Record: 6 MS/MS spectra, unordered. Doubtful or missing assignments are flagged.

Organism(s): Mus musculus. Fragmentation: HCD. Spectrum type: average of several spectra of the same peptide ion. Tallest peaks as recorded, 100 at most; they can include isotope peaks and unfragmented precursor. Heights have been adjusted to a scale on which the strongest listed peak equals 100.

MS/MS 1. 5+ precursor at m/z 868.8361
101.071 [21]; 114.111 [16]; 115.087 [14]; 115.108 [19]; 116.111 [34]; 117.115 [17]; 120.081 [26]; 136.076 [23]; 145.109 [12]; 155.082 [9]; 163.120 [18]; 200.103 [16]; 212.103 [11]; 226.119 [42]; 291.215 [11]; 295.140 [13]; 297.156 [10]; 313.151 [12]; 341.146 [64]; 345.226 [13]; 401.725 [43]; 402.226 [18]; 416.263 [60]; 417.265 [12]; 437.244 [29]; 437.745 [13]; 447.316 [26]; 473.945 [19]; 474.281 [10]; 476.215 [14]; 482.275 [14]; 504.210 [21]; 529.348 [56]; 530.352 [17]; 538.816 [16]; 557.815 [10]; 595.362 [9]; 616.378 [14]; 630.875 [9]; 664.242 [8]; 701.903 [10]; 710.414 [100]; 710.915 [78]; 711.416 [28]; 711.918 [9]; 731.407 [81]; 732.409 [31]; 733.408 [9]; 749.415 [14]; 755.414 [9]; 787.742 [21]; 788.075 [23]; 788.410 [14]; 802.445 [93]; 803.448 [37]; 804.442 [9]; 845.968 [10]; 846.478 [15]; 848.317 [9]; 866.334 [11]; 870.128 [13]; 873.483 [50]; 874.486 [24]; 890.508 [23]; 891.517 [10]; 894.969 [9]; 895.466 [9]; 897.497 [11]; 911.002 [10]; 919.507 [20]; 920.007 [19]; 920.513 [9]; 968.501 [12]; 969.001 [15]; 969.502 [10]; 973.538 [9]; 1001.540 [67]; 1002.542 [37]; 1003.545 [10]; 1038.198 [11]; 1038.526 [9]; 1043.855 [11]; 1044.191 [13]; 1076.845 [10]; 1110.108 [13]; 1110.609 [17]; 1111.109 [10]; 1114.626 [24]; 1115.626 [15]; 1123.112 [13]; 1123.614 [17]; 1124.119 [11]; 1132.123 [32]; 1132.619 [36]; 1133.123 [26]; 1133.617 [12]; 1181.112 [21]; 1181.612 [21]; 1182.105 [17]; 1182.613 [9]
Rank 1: (itraq4)-TVAISDAAQLPQDYC(cam)TTPGGTLFSTT(ph)PGGTRIIYDRK(itraq4)
Estimated probability: 85%
Close rivals: (itraq4)-TVAISDAAQLPQDYC(cam)TTPGGTLFS(ph)TTPGGTRIIYDRK(itraq4), probability 5%
Same sequence; the site is what is uncertain.
Intensity explained: 78%
Organism: Mus musculus
Labelled peaks (top candidate): y1 +K(itraq4) = 291.22 | y2 +R = 447.32 | y11++ = 710.41 | y11+++ = 473.95 | y14++ +STT(ph) = 894.97 | y15++ +F = 968.50 | y20++ = 1181.11 | y20+++ = 787.74 | b2 +(itraq4)-TV = 345.23 | b3 +A = 416.26 | b4 +I = 529.35 | b5 +S = 616.38 | b6 +D = 731.41 | b7 +A = 802.45 | b8 +A = 873.48 | b9 +Q = 1001.54 | b10 +L = 1114.63 | y11-NH3++ = 701.90 | y14-H3PO4++ = 845.97 | y15-H3PO4++ = 919.51 | y20-H3PO4++ = 1132.12 | a9 = 973.54 | internal-PG = 155.08 | internal-AQ = 200.10 | internal-PGG = 212.10 | internal-PQ = 226.12 | internal-TPGG = 313.15 | internal-PQD = 341.15 | internal-PQDY = 504.21 | internal-PQDYC(cam) = 664.24 | immonium Q = 101.07 | immonium F = 120.08 | immonium Y = 136.08 | tag ion = 145.11 | reporter ion = 114.11 | reporter ion = 115.11 | reporter ion = 116.11 | reporter ion = 117.12 | b3 iso1 = 417.27 | y11+++ iso1 = 474.28 | b4 iso1 = 530.35 | y11++ iso1 = 710.92 | y11++ iso2 = 711.42 | y11++ iso3 = 711.92 | b6 iso1 = 732.41 | b6 iso2 = 733.41 | y20+++ iso1 = 788.08 | y20+++ iso2 = 788.41 | b7 iso1 = 803.45 | b7 iso2 = 804.44 | y14-H3PO4++ iso1 = 846.48 | b8 iso1 = 874.49 | y14++ iso1 = 895.47 | y15-H3PO4++ iso1 = 920.01 | y15-H3PO4++ iso2 = 920.51 | y15++ iso1 = 969.00 | y15++ iso2 = 969.50 | b9 iso1 = 1002.54 | b9 iso2 = 1003.55 | b10 iso1 = 1115.63 | y20-H3PO4++ iso1 = 1132.62 | y20-H3PO4++ iso2 = 1133.12 | y20-H3PO4++ iso3 = 1133.62 | y20++ iso1 = 1181.61 | y20++ iso2 = 1182.11 | y20++ iso3 = 1182.61

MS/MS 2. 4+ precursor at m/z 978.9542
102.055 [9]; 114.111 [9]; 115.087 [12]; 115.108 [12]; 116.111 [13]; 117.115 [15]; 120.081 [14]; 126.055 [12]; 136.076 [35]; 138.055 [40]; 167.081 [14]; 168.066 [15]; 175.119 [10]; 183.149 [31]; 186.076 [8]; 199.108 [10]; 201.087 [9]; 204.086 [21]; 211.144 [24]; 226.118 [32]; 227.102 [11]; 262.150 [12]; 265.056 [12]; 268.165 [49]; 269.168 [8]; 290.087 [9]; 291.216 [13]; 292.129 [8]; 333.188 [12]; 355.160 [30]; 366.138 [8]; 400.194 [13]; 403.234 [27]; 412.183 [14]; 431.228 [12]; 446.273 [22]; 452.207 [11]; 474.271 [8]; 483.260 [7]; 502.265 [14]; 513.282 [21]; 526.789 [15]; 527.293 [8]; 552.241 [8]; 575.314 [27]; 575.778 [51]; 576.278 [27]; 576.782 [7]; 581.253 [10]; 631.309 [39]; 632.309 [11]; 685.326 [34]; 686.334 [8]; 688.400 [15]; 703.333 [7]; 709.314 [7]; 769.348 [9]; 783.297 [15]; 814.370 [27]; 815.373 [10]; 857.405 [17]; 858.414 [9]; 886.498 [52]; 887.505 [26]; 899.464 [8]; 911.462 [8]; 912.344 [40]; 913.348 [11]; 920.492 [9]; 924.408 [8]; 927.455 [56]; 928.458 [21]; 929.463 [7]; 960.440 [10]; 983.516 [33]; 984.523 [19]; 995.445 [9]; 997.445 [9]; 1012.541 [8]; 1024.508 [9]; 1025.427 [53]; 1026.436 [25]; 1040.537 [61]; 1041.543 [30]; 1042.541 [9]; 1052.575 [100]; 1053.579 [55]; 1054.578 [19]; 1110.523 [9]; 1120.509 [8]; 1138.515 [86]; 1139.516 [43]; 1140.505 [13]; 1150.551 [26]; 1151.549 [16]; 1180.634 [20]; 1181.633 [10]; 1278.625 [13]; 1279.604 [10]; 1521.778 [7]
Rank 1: (itraq4)-EGS(ph)LGDELLPLGYAEPEPQEGASAGAPS(ph)PTLELASR
Estimated probability: 99%
Close rivals: nothing close
Intensity explained: 78%
Organism: Mus musculus
Labelled peaks: y1 +R = 175.12 | y2 +S = 262.15 | y3 +A = 333.19 | y4 +L = 446.27 | y5 +E = 575.31 | y6 +L = 688.40 | y8 +PT = 886.50 | y10 +PS(ph) = 1150.55 | y10++ = 575.78 | b6 = 783.30 | b7 +E = 912.34 | b8 +L = 1025.43 | b9 +L = 1138.52 | y10-H3PO4 = 1052.58 | y10-H3PO4++ = 526.79 | y12-H3PO4 = 1180.63 | b3-H3PO4 = 400.19 | b4-H3PO4 = 513.28 | b6-H3PO4 = 685.33 | b7-H3PO4 = 814.37 | b8-H3PO4 = 927.46 | b9-H3PO4 = 1040.54 | b9-H2O = 1120.51 | a8 = 997.45 | a9 = 1110.52 | internal-LP-CO = 183.15 | internal-PT = 199.11 | internal-AE = 201.09 | internal-LP = 211.14 | internal-PQ = 226.12 | internal-EP = 227.10 | internal-PS(ph) = 265.06 | internal-PLG = 268.17 | internal-GYA = 292.13 | internal-EPQ = 355.16 | internal-PQEG = 412.18 | internal-PLGY = 431.23 | internal-PLGYA = 502.27 | internal-PEPQE = 581.25 | internal-PLGYAE = 631.31 | immonium E = 102.06 | immonium Y = 136.08 | reporter ion = 114.11 | reporter ion = 115.11 | reporter ion = 116.11 | reporter ion = 117.12 | internal-PLG iso1 = 269.17 | y10-H3PO4++ iso1 = 527.29 | y10++ iso1 = 576.28 | y10++ iso2 = 576.78 | internal-PLGYAE iso1 = 632.31 | b6-H3PO4 iso1 = 686.33 | b7-H3PO4 iso1 = 815.37 | y8 iso1 = 887.51 | b7 iso1 = 913.35 | b8-H3PO4 iso1 = 928.46 | b8-H3PO4 iso2 = 929.46 | b8 iso1 = 1026.44 | b9-H3PO4 iso1 = 1041.54 | b9-H3PO4 iso2 = 1042.54 | y10-H3PO4 iso1 = 1053.58 | y10-H3PO4 iso2 = 1054.58 | b9 iso1 = 1139.52 | b9 iso2 = 1140.51 | y10 iso1 = 1151.55 | y12-H3PO4 iso1 = 1181.63

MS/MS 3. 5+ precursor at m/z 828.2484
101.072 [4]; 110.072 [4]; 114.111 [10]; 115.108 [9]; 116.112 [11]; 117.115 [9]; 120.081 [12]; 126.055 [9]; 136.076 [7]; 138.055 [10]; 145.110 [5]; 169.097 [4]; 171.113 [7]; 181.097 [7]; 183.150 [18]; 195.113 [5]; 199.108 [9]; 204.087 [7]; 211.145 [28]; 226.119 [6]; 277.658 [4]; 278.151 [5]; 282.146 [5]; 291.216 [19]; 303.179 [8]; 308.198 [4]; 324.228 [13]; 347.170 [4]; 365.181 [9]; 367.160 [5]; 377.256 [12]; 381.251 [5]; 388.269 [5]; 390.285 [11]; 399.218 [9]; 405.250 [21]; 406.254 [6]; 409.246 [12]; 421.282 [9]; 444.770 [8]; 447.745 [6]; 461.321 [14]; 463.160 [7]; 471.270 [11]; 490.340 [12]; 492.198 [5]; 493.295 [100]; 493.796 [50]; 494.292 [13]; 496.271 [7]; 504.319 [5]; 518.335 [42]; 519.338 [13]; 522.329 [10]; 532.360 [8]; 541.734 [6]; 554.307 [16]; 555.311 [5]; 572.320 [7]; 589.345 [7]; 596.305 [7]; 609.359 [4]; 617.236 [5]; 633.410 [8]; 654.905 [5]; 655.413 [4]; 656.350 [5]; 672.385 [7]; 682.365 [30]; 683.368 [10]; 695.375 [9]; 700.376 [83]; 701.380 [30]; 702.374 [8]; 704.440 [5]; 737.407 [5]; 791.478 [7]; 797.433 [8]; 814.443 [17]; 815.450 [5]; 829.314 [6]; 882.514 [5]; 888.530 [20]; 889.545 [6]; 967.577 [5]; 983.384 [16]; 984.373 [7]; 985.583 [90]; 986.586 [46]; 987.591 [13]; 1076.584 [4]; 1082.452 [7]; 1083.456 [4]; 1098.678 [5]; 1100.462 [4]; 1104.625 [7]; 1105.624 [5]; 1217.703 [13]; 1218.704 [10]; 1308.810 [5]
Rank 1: (itraq4)-ASPATQPPPLLPPST(ph)PGPDATVVGSAPTPLLPPSATAAVK(itraq4)
Estimated probability: 35%
Close rivals: (itraq4)-ASPATQPPPLLPPSTPGPDATVVGSAPT(ph)PLLPPSATAAVK(itraq4), probability 15%; (itraq4)-ASPATQPPPLLPPS(ph)TPGPDATVVGSAPTPLLPPSATAAVK(itraq4), probability 15%; (itraq4)-ASPATQPPPLLPPSTPGPDATVVGS(ph)APTPLLPPSATAAVK(itraq4), probability 15%
Same sequence; the site is what is uncertain.
Labelled peaks (top candidate): y1 +K(itraq4) = 291.22 | y2 +V = 390.29 | y3 +A = 461.32 | y4 +A = 532.36 | y5 +T = 633.41 | y6 +A = 704.44 | y7 +S = 791.48 | y8 +P = 888.53 | y8++ = 444.77 | y9 +P = 985.58 | y9++ = 493.30 | y10 +L = 1098.68 | y12 +PL = 1308.81 | y12++ = 654.91 | b2 +(itraq4)-AS = 303.18 | b4 +PA = 471.27 | b5 +T = 572.32 | b6 +Q = 700.38 | b7 +P = 797.43 | b10 +PPL = 1104.63 | b11 +L = 1217.70 | y5-H2O++ = 308.20 | y9-H2O = 967.58 | b5-H2O = 554.31 | b6-H2O = 682.37 | a6 = 672.39 | internal-PA = 169.10 | internal-AV = 171.11 | internal-PT-H2O = 181.10 | internal-PL-CO = 183.15 | internal-PP = 195.11 | internal-PT = 199.11 | internal-PL = 211.15 | internal-QP = 226.12 | internal-PPS = 282.15 | internal-PLL = 324.23 | internal-PGPD = 367.16 | internal-PPPL = 405.25 | internal-PTPL = 409.25 | internal-PPLL = 421.28 | internal-PPST(ph) = 463.16 | internal-PPPLL = 518.34 | internal-PTPLL = 522.33 | internal-PPST(ph)PG = 617.24 | immonium Q = 101.07 | tag ion = 145.11 | reporter ion = 114.11 | reporter ion = 115.11 | reporter ion = 116.11 | reporter ion = 117.12 | internal-PPPL iso1 = 406.25 | y9++ iso1 = 493.80 | y9++ iso2 = 494.29 | internal-PPPLL iso1 = 519.34 | b5-H2O iso1 = 555.31 | y12++ iso1 = 655.41 | b6-H2O iso1 = 683.37 | b6 iso1 = 701.38 | b6 iso2 = 702.37 | y8 iso1 = 889.55 | y9 iso1 = 986.59 | y9 iso2 = 987.59 | b10 iso1 = 1105.62 | b11 iso1 = 1218.70

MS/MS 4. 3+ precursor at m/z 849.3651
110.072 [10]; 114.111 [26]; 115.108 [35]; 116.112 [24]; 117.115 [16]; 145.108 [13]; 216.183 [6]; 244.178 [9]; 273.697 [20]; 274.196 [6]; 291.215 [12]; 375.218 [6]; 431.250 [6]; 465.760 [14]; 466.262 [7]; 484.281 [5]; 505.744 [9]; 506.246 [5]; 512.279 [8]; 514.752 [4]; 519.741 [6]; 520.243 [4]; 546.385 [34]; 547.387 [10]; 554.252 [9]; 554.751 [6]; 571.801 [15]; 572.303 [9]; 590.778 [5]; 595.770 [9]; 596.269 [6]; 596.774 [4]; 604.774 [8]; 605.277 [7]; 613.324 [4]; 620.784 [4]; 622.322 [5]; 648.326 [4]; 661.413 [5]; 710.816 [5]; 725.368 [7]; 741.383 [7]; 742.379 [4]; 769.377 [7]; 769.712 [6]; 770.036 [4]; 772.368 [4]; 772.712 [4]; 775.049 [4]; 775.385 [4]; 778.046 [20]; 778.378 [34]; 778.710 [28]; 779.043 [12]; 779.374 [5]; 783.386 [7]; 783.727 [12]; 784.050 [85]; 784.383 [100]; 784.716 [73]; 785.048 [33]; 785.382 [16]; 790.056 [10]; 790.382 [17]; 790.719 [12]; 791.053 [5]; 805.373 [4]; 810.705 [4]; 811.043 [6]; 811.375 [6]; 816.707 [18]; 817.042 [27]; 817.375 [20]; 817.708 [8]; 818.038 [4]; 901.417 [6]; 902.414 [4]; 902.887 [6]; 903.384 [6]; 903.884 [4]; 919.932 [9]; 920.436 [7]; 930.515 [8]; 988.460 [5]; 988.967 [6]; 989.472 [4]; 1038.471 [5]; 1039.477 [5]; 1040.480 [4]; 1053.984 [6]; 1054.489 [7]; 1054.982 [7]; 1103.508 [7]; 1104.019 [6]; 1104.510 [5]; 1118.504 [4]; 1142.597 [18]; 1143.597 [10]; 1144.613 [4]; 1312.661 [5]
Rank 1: (itraq4)-VMHTQC(cam)HS(ph)TPDS(ph)AEDVRK(itraq4)
Estimated probability: 95%
Close rivals: nothing close
Intensity explained: 44%
Organism: Mus musculus
Labelled peaks: y1 +K(itraq4) = 291.22 | y3 +VR = 546.39 | y3++ = 273.70 | y4 +D = 661.41 | y6++ +AE = 431.25 | y7++ +S(ph) = 514.75 | y9++ +PD = 620.78 | b1 +(itraq4)-V = 244.18 | b2 +M = 375.22 | b3 +H = 512.28 | b4 +T = 613.32 | b5 +Q = 741.38 | b6 +C(cam) = 901.42 | b7 +H = 1038.47 | b7++ = 519.74 | y7-H3PO4 = 930.52 | y7-H3PO4++ = 465.76 | y7-H2O++ = 505.74 | y9-H3PO4 = 1142.60 | y9-H3PO4++ = 571.80 | y10-H3PO4++ = 622.32 | b8-H3PO4++ = 554.25 | b9-H3PO4++ = 604.77 | b11-H3PO4++ = 710.82 | a1 = 216.18 | a3 = 484.28 | parent-H3PO4+++ = 816.71 | immonium H = 110.07 | tag ion = 145.11 | reporter ion = 114.11 | reporter ion = 115.11 | reporter ion = 116.11 | reporter ion = 117.12 | y3++ iso1 = 274.20 | y7-H3PO4++ iso1 = 466.26 | y7-H2O++ iso1 = 506.25 | b7++ iso1 = 520.24 | y3 iso1 = 547.39 | b8-H3PO4++ iso1 = 554.75 | y9-H3PO4++ iso1 = 572.30 | b9-H3PO4++ iso1 = 605.28 | b5 iso1 = 742.38 | parent-H3PO4+++ iso1 = 817.04 | parent-H3PO4+++ iso2 = 817.38 | parent-H3PO4+++ iso3 = 817.71 | b6 iso1 = 902.41 | b7 iso1 = 1039.48 | b7 iso2 = 1040.48 | y9-H3PO4 iso1 = 1143.60 | y9-H3PO4 iso2 = 1144.61

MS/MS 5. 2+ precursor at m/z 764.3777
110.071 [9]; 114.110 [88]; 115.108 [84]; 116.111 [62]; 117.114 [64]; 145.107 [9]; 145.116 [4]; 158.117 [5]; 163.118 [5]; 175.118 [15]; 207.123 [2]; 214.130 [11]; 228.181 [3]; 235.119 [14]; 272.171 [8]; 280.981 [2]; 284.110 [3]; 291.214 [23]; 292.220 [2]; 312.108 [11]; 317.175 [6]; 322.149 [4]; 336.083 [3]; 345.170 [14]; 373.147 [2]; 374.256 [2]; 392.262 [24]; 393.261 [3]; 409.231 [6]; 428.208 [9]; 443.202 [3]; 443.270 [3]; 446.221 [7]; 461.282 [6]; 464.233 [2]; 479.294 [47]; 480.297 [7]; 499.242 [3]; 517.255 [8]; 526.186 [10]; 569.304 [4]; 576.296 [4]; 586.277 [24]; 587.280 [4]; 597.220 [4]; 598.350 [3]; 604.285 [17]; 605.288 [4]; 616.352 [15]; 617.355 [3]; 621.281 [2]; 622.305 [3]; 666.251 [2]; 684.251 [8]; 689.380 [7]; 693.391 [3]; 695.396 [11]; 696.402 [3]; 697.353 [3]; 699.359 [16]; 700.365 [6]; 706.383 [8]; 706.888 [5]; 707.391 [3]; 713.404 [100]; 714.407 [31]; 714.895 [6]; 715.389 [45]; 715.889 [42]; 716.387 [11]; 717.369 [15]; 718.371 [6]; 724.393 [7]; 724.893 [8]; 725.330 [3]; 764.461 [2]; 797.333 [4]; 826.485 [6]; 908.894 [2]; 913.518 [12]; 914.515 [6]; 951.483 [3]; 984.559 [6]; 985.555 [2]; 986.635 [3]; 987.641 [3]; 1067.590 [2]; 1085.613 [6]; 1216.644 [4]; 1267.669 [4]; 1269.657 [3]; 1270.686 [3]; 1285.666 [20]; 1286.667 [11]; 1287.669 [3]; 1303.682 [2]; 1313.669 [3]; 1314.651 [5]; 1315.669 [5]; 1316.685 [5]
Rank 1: (itraq4)-S(ph)MTASLPHSTK(itraq4)
Estimated probability: 99%
Close rivals: nothing close
Intensity explained: 76%
Organism: Mus musculus
Labelled peaks: y1 +K(itraq4) = 291.21 | y2 +T = 392.26 | y3 +S = 479.29 | y4 +H = 616.35 | y5 +P = 713.40 | y6 +L = 826.49 | y7 +S = 913.52 | y8 +A = 984.56 | y9 +T = 1085.61 | y10 +M = 1216.64 | b1 +(itraq4)-S(ph) = 312.11 | y2-H2O = 374.26 | y3-H2O = 461.28 | y4-H2O = 598.35 | y5-H2O = 695.40 | y9-H2O = 1067.59 | b2-H3PO4 = 345.17 | b3-H3PO4 = 446.22 | b3-H2O = 526.19 | b4-H3PO4 = 517.26 | b4-H2O = 597.22 | b5-H3PO4 = 604.29 | b5-H2O = 684.25 | b6-H3PO4 = 717.37 | b6-H2O = 797.33 | b8-H3PO4 = 951.48 | a1 = 284.11 | parent-H3PO4++ = 715.39 | internal-PH-CO = 207.12 | internal-PH = 235.12 | internal-PHS = 322.15 | immonium H = 110.07 | tag ion = 145.11 | reporter ion = 114.11 | reporter ion = 115.11 | reporter ion = 116.11 | reporter ion = 117.11 | y1 iso1 = 292.22 | y2 iso1 = 393.26 | y3 iso1 = 480.30 | b5-H3PO4 iso1 = 605.29 | y4 iso1 = 617.36 | y5-H2O iso1 = 696.40 | y5 iso1 = 714.41 | parent-H3PO4++ iso1 = 715.89 | parent-H3PO4++ iso2 = 716.39 | b6-H3PO4 iso1 = 718.37 | y7 iso1 = 914.52 | y8 iso1 = 985.56

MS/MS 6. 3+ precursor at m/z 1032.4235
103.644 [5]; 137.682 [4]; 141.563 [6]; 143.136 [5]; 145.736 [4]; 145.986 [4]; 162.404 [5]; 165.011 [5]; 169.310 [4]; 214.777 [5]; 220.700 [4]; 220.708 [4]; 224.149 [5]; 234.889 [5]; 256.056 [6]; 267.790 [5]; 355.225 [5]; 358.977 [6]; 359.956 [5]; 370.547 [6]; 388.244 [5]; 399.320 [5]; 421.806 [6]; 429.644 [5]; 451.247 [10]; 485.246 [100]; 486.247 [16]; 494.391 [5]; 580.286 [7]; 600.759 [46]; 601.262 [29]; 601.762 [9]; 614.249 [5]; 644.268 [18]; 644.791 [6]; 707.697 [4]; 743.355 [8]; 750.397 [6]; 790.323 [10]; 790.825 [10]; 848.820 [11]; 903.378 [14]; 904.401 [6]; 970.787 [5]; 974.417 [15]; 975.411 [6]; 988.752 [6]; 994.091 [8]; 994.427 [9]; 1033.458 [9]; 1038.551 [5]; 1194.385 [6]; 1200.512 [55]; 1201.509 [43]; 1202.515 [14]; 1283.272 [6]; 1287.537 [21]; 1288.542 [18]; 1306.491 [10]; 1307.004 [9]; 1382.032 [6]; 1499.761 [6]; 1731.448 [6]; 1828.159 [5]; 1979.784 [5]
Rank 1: (itraq4)-GGPEPPAS(ph)SEMDDNSLSPEAC(cam)YEC(cam)K(itraq4)
Estimated probability: 45%
Close rivals: (itraq4)-GGPEPPASS(ph)EMDDNSLSPEAC(cam)YEC(cam)K(itraq4), probability 35%; (itraq4)-GGPEPPASSEMDDNS(ph)LSPEAC(cam)YEC(cam)K(itraq4), probability 5%
Same sequence; the site is what is uncertain.
Organism: Mus musculus
Labelled peaks (top candidate): y2 +C(cam)K(itraq4) = 451.25 | y3 +E = 580.29 | y4 +Y = 743.36 | y5 +C(cam) = 903.38 | y6 +A = 974.42 | y8 +PE = 1200.51 | y8++ = 600.76 | y9 +S = 1287.54 | y9++ = 644.27 | b4 = 485.25 | b7 +PPA = 750.40 | b4 iso1 = 486.25 | y8++ iso1 = 601.26 | y8++ iso2 = 601.76 | y6 iso1 = 975.41 | y8 iso1 = 1201.51 | y8 iso2 = 1202.52 | y9 iso1 = 1288.54